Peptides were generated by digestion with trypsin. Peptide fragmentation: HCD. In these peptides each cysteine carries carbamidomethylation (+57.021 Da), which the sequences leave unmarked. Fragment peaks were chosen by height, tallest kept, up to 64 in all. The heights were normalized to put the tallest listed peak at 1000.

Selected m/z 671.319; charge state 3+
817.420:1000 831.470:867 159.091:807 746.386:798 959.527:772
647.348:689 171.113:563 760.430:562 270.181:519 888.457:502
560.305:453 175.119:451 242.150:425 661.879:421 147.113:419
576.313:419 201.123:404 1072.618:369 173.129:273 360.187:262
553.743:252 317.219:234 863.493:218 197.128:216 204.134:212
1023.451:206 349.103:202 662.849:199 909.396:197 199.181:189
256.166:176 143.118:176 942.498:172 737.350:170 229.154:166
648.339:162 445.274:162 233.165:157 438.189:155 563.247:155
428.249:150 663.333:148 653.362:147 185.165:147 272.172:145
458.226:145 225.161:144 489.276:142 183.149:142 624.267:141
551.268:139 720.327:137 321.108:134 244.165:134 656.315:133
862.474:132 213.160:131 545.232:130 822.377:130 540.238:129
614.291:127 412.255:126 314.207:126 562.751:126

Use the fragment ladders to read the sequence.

The precursor at m/z 671.319, charge 3+, has a neutral mass of 2010.935 Da.

Reading from the C-terminal end, the y series starts at water plus a proton (19.018):
y1 147.113: +128.095 = K
y2 204.134: +57.021 = G
y3 317.219: +113.085 = L/I
y4 445.274: +128.055 = Q
y5 560.305: +115.031 = D
y6 746.386: +186.081 = W
y7 817.420: +71.034 = A
y8 888.457: +71.037 = A
From the last y ion up to MH+: 1123.49 = a gap, left open

b series, read from the N-terminus, starting from a proton (1.007):
b? 438.189: +437.182 = a gap, left open
b? 624.267: +186.078 = W
b? 737.350: +113.083 = L/I
b? 909.396: +172.046 = maybe D + G; order not shown
b? 1023.451: +114.055 = N

b 1023.451 plus y 888.457 differs from the neutral mass plus two protons by 101.04 = T

These steps get as far as [437.182 Da]WL[172.046 Da]NTAAWDQLGK, leaving the gaps open. Leu and Ile weigh the same, so both are written L.

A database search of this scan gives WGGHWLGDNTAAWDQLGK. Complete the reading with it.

437.182 = WGGH (calculated 437.181)
172.046 = GD (calculated 172.048)
Its calculated mass is 2010.934 Da, and the precursor gives 2010.935.

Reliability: 99%
Fragment annotation: y1 at 147.113 | y2 at 204.134 | y3 at 317.219 | y4 at 445.274 | y5 at 560.305 | y6 at 746.386 | y7 at 817.420 | y8 at 888.457 | b4 at 438.189 | b5 at 624.267 | b6 at 737.350 | b8 at 909.396 | b9 at 1023.451 | b10^2 at 562.751 | y4-17 at 428.249 | b10-18^2 at 553.743 | imm. W at 159.091
Looks chimeric with: VAVLQALASTVNR, charge 2, m/z 671.40; its peaks: b2 at 171.113 | y1 at 175.119 | b3 at 270.181 | y4 at 489.276 | y5 at 576.313 | y6 at 647.348 | y7 at 760.430 | y8 at 831.470 | y9 at 959.527 | y10 at 1072.618